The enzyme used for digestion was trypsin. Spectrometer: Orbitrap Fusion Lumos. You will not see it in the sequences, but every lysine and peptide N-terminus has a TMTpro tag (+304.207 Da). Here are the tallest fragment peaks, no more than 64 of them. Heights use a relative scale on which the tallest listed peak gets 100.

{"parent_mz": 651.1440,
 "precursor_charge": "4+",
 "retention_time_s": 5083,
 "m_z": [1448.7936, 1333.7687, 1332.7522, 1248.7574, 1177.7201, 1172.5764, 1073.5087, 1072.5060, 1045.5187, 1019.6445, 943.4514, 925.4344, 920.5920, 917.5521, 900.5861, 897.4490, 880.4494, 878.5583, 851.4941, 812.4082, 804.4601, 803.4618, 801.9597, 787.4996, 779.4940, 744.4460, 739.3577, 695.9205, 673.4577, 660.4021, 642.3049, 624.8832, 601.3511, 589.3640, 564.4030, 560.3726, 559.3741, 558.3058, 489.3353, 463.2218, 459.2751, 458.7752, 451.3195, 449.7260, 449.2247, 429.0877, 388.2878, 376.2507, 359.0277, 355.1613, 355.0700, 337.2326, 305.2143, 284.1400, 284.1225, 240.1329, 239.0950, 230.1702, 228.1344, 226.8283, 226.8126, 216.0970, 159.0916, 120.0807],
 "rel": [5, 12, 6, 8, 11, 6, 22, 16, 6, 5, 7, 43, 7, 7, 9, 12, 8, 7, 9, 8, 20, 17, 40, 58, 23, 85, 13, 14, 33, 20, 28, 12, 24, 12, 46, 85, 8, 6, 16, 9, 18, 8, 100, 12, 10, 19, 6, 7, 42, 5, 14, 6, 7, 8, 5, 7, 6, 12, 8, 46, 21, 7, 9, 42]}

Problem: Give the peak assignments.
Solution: y5 = 920.5920 | y6 = 1019.6445 | y8 = 1177.7201 | y8^2+ = 589.3640 | y9 = 1248.7574 | y9^2+ = 624.8832 | y10^2+ = 660.4021 | y11^2+ = 695.9205 | y12^2+ = 744.4460 | y13^2+ = 801.9597 | y14^2+ = 851.4941 | b1 = 376.2507 | b2 = 489.3353 | b3 = 560.3726 | b4 = 673.4577 | b5 = 787.4996 | b6 = 900.5861 | internal PAA = 240.1329 | internal DPA = 284.1225 | internal DPAA = 355.1613 | whole tag = 305.2143

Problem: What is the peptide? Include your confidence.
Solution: ALAINLVDPAAAGTVIEKAR
Posterior probability: 99%

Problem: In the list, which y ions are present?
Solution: y5, y6, y8, y9, y10, y11, y12, y13 and y14.